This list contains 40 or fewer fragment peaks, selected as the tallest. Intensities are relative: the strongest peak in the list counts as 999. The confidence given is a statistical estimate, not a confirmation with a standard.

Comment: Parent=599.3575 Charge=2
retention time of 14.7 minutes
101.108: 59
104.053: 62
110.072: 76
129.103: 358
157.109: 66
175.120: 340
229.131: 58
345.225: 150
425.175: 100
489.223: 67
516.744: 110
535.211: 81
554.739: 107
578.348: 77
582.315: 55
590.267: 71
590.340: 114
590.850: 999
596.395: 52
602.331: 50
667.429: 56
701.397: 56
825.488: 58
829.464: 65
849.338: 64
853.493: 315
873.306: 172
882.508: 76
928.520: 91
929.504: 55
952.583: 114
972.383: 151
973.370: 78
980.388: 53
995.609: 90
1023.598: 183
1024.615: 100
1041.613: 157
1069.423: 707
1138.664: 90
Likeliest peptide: RLVQVAGEVAR
Chance of being right: 99%
Molecular formula: C51H92N18O15
Error: +1.2 ppm
Neutral mass: 1196.700 Da
Stretches of unproven order: G7-E8, V9-A10
Labelled peaks:
157.109	y1-H2O
175.120	y1
229.131	y2-NH3
345.225	y3
590.850	precursor-NH3++
596.395	b5
602.331	y6
667.429	b6
701.397	y7
829.464	y8
853.493	b8
928.520	y9
995.609	a10
1023.598	b10
1041.613	y10

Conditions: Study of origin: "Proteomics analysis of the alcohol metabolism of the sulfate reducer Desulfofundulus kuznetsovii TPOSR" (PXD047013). Organism(s): Desulfofundulus sp. TPOSR. Experimental condition: strain: TPOSR (DSM 110707); genome: GCF_011393055.1; material: cells; treatment: lactate (20 mM) as electron donor; time: mid-exponential phase. Peptides were generated by digestion with trypsin. Fragmentation was carried out by HCD, with Orbitrap Exploris 480 as the instrument.